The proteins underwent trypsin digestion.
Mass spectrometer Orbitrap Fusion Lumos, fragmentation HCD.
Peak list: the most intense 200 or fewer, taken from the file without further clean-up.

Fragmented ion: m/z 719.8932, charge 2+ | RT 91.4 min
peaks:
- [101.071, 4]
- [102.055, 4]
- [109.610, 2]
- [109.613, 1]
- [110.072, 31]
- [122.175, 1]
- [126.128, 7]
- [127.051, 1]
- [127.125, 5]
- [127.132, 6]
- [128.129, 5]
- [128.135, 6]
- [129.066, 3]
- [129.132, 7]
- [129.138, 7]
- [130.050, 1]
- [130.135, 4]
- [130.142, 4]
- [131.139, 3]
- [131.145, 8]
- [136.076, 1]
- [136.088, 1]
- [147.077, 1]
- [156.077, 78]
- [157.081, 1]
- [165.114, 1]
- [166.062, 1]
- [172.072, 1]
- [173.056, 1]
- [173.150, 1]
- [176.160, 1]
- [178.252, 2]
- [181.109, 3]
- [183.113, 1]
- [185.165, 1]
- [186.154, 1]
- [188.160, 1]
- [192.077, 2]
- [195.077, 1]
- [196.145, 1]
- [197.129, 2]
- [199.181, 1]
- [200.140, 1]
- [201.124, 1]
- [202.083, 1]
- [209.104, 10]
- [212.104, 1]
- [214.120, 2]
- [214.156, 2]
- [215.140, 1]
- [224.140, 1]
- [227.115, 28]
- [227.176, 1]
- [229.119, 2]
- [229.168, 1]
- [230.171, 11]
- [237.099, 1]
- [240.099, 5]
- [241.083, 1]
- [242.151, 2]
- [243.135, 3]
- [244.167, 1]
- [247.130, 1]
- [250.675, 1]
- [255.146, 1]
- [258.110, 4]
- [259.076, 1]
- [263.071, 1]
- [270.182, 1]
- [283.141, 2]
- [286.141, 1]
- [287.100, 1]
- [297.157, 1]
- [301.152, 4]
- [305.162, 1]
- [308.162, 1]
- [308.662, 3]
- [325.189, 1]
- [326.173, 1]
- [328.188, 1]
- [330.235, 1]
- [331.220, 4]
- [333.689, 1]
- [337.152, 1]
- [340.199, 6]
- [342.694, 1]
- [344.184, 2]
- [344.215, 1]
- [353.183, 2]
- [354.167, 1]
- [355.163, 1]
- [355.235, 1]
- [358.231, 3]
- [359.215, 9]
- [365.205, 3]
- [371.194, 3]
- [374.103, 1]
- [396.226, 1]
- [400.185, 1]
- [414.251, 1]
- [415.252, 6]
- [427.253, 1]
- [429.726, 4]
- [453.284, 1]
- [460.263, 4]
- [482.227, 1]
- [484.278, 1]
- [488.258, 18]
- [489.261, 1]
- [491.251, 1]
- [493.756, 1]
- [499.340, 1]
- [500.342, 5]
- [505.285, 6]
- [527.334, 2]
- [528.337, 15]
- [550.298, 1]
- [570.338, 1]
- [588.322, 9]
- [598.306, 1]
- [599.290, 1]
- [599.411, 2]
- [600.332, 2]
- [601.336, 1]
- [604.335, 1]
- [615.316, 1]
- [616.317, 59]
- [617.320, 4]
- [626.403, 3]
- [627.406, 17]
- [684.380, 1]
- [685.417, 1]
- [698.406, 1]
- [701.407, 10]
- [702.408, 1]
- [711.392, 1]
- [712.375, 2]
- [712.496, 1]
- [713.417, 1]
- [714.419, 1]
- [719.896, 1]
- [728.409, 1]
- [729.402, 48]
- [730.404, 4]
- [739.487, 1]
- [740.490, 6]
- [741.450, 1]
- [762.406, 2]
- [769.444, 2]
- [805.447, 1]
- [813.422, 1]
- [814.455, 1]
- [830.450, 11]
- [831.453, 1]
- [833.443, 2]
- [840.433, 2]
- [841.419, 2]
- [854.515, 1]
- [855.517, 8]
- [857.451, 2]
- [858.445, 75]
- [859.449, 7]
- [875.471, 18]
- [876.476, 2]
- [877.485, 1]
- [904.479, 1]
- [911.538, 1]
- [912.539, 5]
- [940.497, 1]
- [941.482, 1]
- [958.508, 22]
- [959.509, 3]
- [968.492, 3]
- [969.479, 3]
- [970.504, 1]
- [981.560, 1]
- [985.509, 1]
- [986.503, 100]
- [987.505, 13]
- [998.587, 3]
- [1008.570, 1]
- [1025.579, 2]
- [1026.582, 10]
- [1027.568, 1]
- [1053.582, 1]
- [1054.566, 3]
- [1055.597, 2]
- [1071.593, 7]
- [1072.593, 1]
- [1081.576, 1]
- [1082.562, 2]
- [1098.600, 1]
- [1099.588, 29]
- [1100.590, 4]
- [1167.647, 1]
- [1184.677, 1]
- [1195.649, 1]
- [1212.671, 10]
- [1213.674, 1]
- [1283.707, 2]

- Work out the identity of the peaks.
  156.08 y1+ +H
227.12 y2+ +A
340.20 y3+ +L
453.28 y4+ +I
359.22 b1+ +[+229.1629]-E
488.26 b2+ +E
616.32 b3+ +Q
729.40 b4+ +L
858.45 b5+ +E
986.50 b6+ +Q
1099.59 b7+ +I
1212.67 b8+ +L
1283.71 b9+ +A
209.10 y2-H2O+
598.31 b3-H2O+
599.29 b3-NH3+
711.39 b4-H2O+
712.38 b4-NH3+
840.43 b5-H2O+
841.42 b5-NH3+
968.49 b6-H2O+
969.48 b6-NH3+
1081.58 b7-H2O+
1082.56 b7-NH3+
1195.65 b8-NH3+
331.22 a1+
460.26 a2+
588.32 a3+
701.41 a4+
830.45 a5+
958.51 a6+
1071.59 a7+
1184.68 a8+
719.90 precursor++
199.18 IL-CO internal
214.16 QL-CO internal
215.14 LE-CO internal
227.18 IL internal
240.10 EQ-H2O internal
242.15 QL internal
243.14 LE internal
258.11 EQ internal
353.18 EQL-H2O internal
355.24 QIL internal
371.19 EQL internal
484.28 LEQI internal
101.07 Imm-Q
102.06 Imm-E
110.07 Imm-H
230.17 intact tag
126.13 reporter ion
127.13 reporter ion
127.13 reporter ion
128.13 reporter ion
128.14 reporter ion
129.13 reporter ion
129.14 reporter ion
130.14 reporter ion
130.14 reporter ion
131.14 reporter ion
131.15 reporter ion
157.08 y1+ M+1
489.26 b2+ M+1
617.32 b3+ M+1
702.41 a4+ M+1
730.40 b4+ M+1
831.45 a5+ M+1
859.45 b5+ M+1
959.51 a6+ M+1
987.51 b6+ M+1
1072.59 a7+ M+1
1100.59 b7+ M+1
1213.67 b8+ M+1

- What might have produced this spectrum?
  [+229.1629]-EEQLEQILAH - very high, 99%

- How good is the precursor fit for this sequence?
  theoretical_mz=719.8906; error=+3.6 ppm.